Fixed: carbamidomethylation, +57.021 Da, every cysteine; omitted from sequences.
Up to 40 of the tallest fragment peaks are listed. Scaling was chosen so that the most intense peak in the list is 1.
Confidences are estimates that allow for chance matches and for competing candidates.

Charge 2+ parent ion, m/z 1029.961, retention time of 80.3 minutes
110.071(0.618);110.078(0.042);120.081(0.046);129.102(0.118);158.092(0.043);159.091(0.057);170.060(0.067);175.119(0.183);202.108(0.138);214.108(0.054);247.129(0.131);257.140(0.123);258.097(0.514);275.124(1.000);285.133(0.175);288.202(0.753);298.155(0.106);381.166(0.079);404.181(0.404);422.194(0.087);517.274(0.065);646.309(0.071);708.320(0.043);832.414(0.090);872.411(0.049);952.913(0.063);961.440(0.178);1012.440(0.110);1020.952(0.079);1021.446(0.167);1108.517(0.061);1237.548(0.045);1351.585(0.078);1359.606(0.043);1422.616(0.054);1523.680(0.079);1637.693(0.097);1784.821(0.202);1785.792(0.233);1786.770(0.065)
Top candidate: HHFNTANEFESVENDLR (high, 99%)
Molecular formula: C88H127N27O31
Calculated mass: 2057.9191 Da
Observed mass: 2057.907 Da
Peaks accounted for:
Imm-H: 110.071
Imm-F: 120.081
y1-17: 158.092
y1: 175.119
a2: 247.129
HF-28 internal: 257.140
b2: 275.124
HF internal: 285.133
y2: 288.202
b3-18: 404.181
b3: 422.194
y4: 517.274
y5: 646.309
b6: 708.320
y7: 832.414
y16-17(2+): 952.913
y8: 961.440
p-18(2+): 1020.952
p-17(2+): 1021.446
y9: 1108.517
y10: 1237.548
y11: 1351.585
y13: 1523.680
y15: 1784.821

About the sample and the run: enzyme=trypsin. Note that the data were acquired on Q Exactive with HCD fragmentation.